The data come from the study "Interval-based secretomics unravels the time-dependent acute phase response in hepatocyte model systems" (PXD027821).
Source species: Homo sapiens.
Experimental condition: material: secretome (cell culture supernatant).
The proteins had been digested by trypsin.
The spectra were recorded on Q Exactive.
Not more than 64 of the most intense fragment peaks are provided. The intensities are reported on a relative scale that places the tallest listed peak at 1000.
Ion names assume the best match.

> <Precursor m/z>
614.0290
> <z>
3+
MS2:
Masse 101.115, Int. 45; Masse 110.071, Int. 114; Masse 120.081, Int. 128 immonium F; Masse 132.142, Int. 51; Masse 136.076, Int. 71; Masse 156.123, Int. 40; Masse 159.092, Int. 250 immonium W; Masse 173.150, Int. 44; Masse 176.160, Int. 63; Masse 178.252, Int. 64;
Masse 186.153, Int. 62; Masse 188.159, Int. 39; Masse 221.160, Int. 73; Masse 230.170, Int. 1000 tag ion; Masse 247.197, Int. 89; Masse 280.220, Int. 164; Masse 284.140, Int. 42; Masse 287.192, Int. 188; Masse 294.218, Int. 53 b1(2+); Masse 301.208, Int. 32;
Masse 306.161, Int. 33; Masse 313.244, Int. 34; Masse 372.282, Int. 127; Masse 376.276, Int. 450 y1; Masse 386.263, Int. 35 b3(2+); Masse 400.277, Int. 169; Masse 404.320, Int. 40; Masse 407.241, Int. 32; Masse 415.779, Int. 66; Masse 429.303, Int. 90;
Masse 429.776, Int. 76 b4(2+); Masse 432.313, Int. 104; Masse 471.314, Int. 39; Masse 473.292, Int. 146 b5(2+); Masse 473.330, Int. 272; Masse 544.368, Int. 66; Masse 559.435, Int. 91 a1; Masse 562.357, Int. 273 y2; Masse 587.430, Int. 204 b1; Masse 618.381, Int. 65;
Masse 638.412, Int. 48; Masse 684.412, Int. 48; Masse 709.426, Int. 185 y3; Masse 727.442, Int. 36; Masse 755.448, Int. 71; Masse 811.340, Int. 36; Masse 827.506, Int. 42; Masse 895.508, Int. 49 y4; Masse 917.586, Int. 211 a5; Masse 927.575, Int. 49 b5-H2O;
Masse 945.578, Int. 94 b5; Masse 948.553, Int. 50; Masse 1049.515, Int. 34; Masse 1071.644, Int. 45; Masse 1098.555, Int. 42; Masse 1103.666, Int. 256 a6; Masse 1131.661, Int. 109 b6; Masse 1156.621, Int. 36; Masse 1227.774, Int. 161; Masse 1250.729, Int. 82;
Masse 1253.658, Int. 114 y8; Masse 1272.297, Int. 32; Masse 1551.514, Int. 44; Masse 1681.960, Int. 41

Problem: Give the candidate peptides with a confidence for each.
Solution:
1. [+229.1629]-K[+229.1629]PSSSWFWK[+229.1629], probability 99%